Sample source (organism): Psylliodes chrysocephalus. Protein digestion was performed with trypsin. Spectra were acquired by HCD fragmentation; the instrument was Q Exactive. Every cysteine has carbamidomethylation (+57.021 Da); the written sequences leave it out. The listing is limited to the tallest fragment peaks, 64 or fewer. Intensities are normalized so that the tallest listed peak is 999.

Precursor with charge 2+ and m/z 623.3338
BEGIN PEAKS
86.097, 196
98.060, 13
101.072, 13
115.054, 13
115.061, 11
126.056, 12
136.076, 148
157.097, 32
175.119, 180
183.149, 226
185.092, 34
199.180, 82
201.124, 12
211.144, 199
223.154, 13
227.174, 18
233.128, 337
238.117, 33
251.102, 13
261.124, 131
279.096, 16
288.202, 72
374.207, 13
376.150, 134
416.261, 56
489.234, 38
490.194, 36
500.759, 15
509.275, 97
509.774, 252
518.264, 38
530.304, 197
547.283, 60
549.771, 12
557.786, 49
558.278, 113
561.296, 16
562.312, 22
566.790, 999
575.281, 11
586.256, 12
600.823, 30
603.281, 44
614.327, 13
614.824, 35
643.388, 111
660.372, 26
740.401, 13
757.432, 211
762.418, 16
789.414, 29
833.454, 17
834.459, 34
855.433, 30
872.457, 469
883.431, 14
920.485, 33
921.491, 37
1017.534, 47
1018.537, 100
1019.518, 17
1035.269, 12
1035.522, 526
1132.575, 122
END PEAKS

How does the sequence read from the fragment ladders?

The 2+ precursor at m/z 623.3338 corresponds to a neutral mass of 1244.653 Da.

Starting from water plus a proton (19.018), the y series reads from the C-terminus:
y1 175.119: +156.101 = R
y2 288.202: +113.083 = L/I
y3 416.261: +128.059 = Q
y4 530.304: +114.043 = N
y5 643.388: +113.084 = L/I
y6 757.432: +114.044 = N
y7 872.457: +115.025 = D
y8 1035.522: +163.065 = Y
y9 1132.575: +97.053 = P
Gap from the last y ion to MH+: 113.09 = L/I

Start at 1.007 (a proton) and follow the b series from the N-terminus:
b2 211.144: +210.137 = perhaps L/I + P (order unknown)
b3 374.207: +163.063 = Y
b4 489.234: +115.027 = D
b5 603.281: +114.047 = N

The assignment is LPYDNLNQIR, and calculation gives its mass as 1244.651 Da. The steps do not tell L from I, so the letters chosen there are not shown by the ladders.

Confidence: confident, 99%
Fragment matches: imm(L/I) (86.097); imm(Q) (101.072); imm(Y) (136.076); y1 (175.119); a2 (183.149); b2 (211.144); internal PY-CO (233.128); internal YD-CO (251.102); internal PY (261.124); internal YD (279.096); y2 (288.202); b3 (374.207); internal PYD (376.150); y3 (416.261); b4 (489.234); internal PYDN (490.194); y8++ (518.264); y4 (530.304); y9-H2O++ (557.786); y9-NH3++ (558.278); y9++ (566.790); a5 (575.281); b5-NH3 (586.256); b5 (603.281); precursor-H2O++ (614.327); precursor-NH3++ (614.824); y5 (643.388); y6-NH3 (740.401); y6 (757.432); y7-NH3 (855.433); y7 (872.457); y8 (1035.522); y9 (1132.575)